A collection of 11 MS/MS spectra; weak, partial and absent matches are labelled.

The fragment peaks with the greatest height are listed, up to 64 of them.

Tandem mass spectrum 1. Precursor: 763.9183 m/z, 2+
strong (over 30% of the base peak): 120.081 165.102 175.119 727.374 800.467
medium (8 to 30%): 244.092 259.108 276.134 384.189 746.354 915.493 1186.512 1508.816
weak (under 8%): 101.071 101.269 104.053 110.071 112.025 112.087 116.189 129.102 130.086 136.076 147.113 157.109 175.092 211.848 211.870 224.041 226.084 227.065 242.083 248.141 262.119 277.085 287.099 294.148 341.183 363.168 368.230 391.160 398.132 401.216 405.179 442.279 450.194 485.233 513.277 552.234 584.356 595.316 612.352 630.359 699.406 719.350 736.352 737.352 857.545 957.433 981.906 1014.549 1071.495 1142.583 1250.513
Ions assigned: 175.119: y1 +R, 442.279: y4 +GPI, 800.467: y8, 915.493: y9 +N[Deamidated], 1014.549: y10 +V, 699.406: y13^2 +NIR, 244.092: b2 +EN, 513.277: b4 +IR, 612.352: b5 +V, 727.374: b6 +N[Deamidated], 1142.583: b11, 157.109: y1-H2O, 368.230: y3-NH3, 226.084: b2-H2O, 227.065: b2-NH3, 595.316: b5-NH3, 584.356: a5, 112.087: imm. R-NH3
Leading candidate: ENIRVN[Deamidated]SISAGPIR
Confidence: very high, 99%
Competing matches: -
Molecular formula: C64H111N21O22
Calculated monoisotopic mass: 1525.8213 Da
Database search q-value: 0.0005

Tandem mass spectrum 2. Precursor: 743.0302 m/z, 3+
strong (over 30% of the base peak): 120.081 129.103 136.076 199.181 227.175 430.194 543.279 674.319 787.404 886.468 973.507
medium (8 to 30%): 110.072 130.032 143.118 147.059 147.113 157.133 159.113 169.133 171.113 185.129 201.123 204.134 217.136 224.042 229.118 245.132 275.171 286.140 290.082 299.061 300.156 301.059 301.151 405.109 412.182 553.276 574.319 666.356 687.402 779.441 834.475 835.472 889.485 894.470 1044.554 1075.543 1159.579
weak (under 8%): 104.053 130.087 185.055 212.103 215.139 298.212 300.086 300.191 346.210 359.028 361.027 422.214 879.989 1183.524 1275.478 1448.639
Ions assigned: 147.113: y1 +K, 204.134: y2 +G, 301.151: y3 +N[-17.0265], 430.194: y4 +E, 543.279: y5 +L, 674.319: y6 +M, 787.404: y7 +L, 886.468: y8 +V, 973.507: y9 +S, 1159.579: y11 +DA, 1448.639: y13 +DC[+71.0371], 227.175: b2 +LL, 666.356: b8, 779.441: b9 +I, 894.470: b10 +D, 129.103: y1-H2O, 130.087: y1-NH3, 412.182: y4-H2O, 199.181: a2, 143.118: int. LG-CO, 171.113: int. LG, 201.123: int. ID-CO, 212.103: int. PN, 217.136: int. LM-CO, 229.118: int. ID, 245.132: int. LM, 290.082: int. DC[+71.0371], 300.191: int. SVL, 405.109: int. DC[+71.0371]D, 104.053: imm. M
Leading candidate: LLGGGGPNIDC[+71.0371]DASVLMLEN[-17.0265]GK
Confidence: low, 40%
Competing matches: -

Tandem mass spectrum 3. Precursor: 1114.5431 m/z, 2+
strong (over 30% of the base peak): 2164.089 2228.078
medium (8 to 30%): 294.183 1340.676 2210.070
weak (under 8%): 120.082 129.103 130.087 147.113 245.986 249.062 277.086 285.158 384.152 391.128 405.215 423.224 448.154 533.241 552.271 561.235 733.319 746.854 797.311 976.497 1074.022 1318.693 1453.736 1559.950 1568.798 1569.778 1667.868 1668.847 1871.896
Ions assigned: 147.113: y1 +K, 294.183: y2 +F, 423.224: y3 +E, 552.271: y4 +E, 1340.676: y12, 1453.736: y13 +L, 1568.798: y14 +D, 1667.868: y15 +V, 976.497: y18^2 +NGI, 277.086: b2 +M[Oxidation]E, 391.128: b3 +N, 448.154: b4 +G, 561.235: b5 +I, 129.103: y1-H2O, 130.087: y1-NH3, 405.215: y3-H2O, 384.152: b4-CH4SO, 533.241: a5, 2228.078: parent, 285.158: int. NGI, 120.082: imm. F
Leading candidate: M[Oxidation]ENGIVDLPATLAEALEEFK with a sodium ion in place of a proton (+21.982 Da) (unlocalised)
Confidence: high, 90%
Competing matches: -

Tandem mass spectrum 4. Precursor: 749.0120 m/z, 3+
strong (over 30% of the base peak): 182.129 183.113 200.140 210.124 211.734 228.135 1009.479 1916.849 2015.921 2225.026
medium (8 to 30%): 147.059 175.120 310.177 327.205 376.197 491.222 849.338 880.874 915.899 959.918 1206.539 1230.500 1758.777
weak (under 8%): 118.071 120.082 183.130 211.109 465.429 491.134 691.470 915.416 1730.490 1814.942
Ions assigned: 175.120: y1 +R, 376.197: y3 +SN, 491.222: y4 +D, 1230.500: y10, 880.874: y15^2, 959.918: y17^2 +SA, 228.135: b2 +QV, 327.205: b3 +V, 210.124: b2-H2O, 211.109: b2-NH3, 310.177: b3-NH3, 200.140: a2, 120.082: imm. F
Leading candidate: QVVSAATAC[Propionamide]IPFLENDDSNR and an aluminium ion in place of three protons (+23.958 Da), position not fixed by the fragments
Confidence: low, 40%
Competing matches: -

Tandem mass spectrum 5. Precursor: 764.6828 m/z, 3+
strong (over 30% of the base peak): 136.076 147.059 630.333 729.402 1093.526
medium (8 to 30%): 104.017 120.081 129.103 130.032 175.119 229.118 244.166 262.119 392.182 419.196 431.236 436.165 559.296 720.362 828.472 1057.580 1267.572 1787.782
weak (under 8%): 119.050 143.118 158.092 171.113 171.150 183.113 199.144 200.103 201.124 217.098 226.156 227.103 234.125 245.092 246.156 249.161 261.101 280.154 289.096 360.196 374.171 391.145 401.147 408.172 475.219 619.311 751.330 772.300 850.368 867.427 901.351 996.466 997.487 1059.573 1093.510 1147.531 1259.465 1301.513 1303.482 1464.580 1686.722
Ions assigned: 175.119: y1 +R, 246.156: y2 +A, 360.196: y3 +N, 431.236: y4 +A, 559.296: y5 +Q, 280.154: y5^2, 630.333: y6 +A, 729.402: y7 +V, 828.472: y8 +V, 1686.722: y15, 1787.782: y16 +T, 229.118: b2 +ID, 392.182: b3 +Y, 1301.513: b11, 1464.580: b12 +Y, 158.092: y1-NH3, 374.171: b3-H2O, 201.124: a2, 143.118: int. VA-CO, 171.113: int. VA, 171.150: int. VV-CO, 199.144: int. VV, 200.103: int. AQ, 136.076: imm. Y
Leading candidate: IDYLTADEEDNYVVAQANAR + a sodium ion in place of a proton (+21.982 Da) (site open)
Confidence: high, 90%
Competing matches: -

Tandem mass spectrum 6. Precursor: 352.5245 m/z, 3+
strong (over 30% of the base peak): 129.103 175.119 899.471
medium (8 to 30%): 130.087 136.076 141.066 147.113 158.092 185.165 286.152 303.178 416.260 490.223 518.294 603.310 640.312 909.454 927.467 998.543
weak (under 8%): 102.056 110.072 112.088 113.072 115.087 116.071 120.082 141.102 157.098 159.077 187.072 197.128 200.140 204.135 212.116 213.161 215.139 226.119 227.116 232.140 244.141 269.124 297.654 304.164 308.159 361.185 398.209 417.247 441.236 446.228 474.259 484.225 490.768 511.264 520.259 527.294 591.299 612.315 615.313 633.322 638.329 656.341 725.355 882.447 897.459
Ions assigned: 175.119: y1 +R, 303.178: y2 +Q, 416.260: y3 +I, 656.341: y5 +E[Dehydrated]E, 899.471: y7 +SR, 998.543: y8 +V, 157.098: b2 +GV, 511.264: b5 +SRE[Dehydrated], 640.312: b6 +E, 441.236: b8^2 +IQ, 158.092: y1-NH3, 286.152: y2-NH3, 527.294: y4-H2O, 638.329: y5-H2O, 398.209: y6-NH3^2, 882.447: y7-NH3, 490.768: y8-H2O^2, 226.119: b3-H2O, 129.103: a2, 612.315: a6, 244.141: int. SR, 102.056: imm. E, 112.088: imm. R-NH3
Leading candidate: GVSRE[Dehydrated]EIQR
Confidence: low, 45%
Competing matches: GVSREE[Dehydrated]IQR (low, 40%)

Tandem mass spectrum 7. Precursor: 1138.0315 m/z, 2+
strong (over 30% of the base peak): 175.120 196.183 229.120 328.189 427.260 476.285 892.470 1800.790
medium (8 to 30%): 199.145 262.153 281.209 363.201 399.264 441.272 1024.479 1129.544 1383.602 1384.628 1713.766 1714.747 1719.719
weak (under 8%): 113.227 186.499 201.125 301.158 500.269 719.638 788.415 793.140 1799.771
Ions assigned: 175.120: y1 +R, 262.153: y2 +S, 363.201: y3 +T, 476.285: y4 +I, 892.470: y8, 229.120: b2 +VE, 328.189: b3 +V, 427.260: b4 +V, 788.415: b7 +IPE[Cation:Na], 1383.602: b12, 1799.771: b16, 201.125: a2, 399.264: a4, 1129.544: parent-NH3^2, 199.145: int. VV, 441.272: int. EVVI
Leading candidate: VEVVIPEEYMGDIMGDITSR with a sodium ion in place of a proton (+21.982 Da); the site is not settled
Confidence: low, 40%
Competing matches: -

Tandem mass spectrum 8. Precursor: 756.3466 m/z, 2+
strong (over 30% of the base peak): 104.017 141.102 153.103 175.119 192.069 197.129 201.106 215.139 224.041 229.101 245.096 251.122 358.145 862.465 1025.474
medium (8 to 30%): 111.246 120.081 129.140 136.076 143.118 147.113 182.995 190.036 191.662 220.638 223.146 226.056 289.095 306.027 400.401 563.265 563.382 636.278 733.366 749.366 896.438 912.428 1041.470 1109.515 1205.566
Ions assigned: 175.119: y1 +R, 563.265: y4 +E[Methyl]MN, 733.366: y6 +AV, 896.438: y7 +Y, 1025.474: y8 +E, 1205.566: y10-CH4SO, 215.139: a2, 136.076: imm. Y
Leading candidate: ELPM[Oxidation]EYAVE[Methyl]MNR
Confidence: very low, 35%
Competing matches: -

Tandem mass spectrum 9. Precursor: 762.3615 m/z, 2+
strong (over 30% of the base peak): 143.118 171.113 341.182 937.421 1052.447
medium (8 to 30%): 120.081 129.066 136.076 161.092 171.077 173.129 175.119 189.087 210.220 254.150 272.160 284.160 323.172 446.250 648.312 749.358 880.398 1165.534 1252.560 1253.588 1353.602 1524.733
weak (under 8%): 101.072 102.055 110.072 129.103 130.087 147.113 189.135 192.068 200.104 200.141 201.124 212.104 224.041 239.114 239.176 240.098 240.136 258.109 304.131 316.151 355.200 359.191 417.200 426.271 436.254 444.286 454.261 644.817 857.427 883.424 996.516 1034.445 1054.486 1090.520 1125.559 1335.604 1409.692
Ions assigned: 175.119: y1 +R, 648.312: y5, 749.358: y6 +T, 880.398: y7 +M, 937.421: y8 +G, 1052.447: y9 +D, 1165.534: y10 +I, 1252.560: y11 +S, 1353.602: y12 +T, 171.113: b2 +AV, 272.160: b3 +T, 359.191: b4 +S, 1034.445: y9-H2O, 1335.604: y12-H2O, 254.150: b3-H2O, 341.182: b4-H2O, 454.261: b5-H2O, 143.118: a2, 161.092: int. TS-CO, 171.077: int. TS-H2O, 173.129: int. VT-CO, 189.087: int. TS, 201.124: int. VT, 316.151: int. SID, 417.200: int. TSID
Leading candidate: AVTSIDGMTSD[Methyl]WAR
Confidence: very low, 35%
Competing matches: AVTSIDGMTSDWAR[Methyl] (very low, 30%)

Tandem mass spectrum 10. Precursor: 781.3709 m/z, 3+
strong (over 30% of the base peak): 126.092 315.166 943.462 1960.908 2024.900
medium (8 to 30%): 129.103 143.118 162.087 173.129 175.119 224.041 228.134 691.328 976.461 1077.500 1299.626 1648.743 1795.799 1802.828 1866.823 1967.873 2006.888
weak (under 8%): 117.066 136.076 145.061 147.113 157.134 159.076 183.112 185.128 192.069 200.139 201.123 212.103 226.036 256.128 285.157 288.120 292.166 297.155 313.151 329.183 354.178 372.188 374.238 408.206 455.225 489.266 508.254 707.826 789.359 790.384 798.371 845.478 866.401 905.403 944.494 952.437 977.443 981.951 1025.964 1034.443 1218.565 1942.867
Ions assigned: 147.113: y1 +K, 374.238: y3 +NL, 489.266: y4 +D, 691.328: y6 +SD, 790.384: y7 +V, 976.461: y9 +GE, 1077.500: y10 +T, 1025.964: y18^2, 292.166: b2 +KY, 129.103: y1-H2O, 136.076: imm. Y
Leading candidate: KYKPN[+0.9840]MTC[+71.0371]QVTGEVSDDNLK
Confidence: low, 60%
Competing matches: KYKPNMTC[+71.0371]Q[+0.9840]VTGEVSDDNLK (very low, 20%)

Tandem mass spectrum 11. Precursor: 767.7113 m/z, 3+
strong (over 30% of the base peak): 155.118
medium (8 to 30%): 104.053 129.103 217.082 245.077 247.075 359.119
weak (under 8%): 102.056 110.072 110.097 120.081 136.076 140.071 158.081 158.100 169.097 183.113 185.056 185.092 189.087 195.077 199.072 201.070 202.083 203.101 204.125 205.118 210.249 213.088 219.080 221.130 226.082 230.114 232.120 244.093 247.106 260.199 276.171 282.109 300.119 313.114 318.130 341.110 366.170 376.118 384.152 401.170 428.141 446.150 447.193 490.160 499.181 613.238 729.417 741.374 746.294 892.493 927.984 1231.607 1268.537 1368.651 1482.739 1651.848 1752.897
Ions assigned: 260.199: y2 +LK, 729.417: y7, 892.493: y8 +Y, 1231.607: y11 +SHD, 1368.651: y12 +H, 741.374: y13^2 +L, 1651.848: y15 +AV, 1752.897: y16 +T, 318.130: b3 +ETS, 129.103: y1-H2O, 213.088: b2-H2O, 300.119: b3-H2O, 102.056: a1, 203.101: a2, 110.072: imm. H, 136.076: imm. Y
Leading candidate: ETSETTAVLHSHDYANNGLLK isolated at M+1
Confidence: high, 90%
Competing matches: -
Molecular formula: C98H154N28O36
Calculated monoisotopic mass: 2299.1081 Da
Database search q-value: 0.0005

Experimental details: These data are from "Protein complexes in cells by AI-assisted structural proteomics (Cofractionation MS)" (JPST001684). Species of origin: Bacillus subtilis subsp. subtilis str. 168. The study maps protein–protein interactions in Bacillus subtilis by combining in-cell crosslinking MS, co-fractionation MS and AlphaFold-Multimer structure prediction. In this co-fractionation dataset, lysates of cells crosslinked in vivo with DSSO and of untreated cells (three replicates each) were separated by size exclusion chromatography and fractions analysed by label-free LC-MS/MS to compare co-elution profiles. The proteins underwent trypsin digestion. Spectrometer: Q Exactive.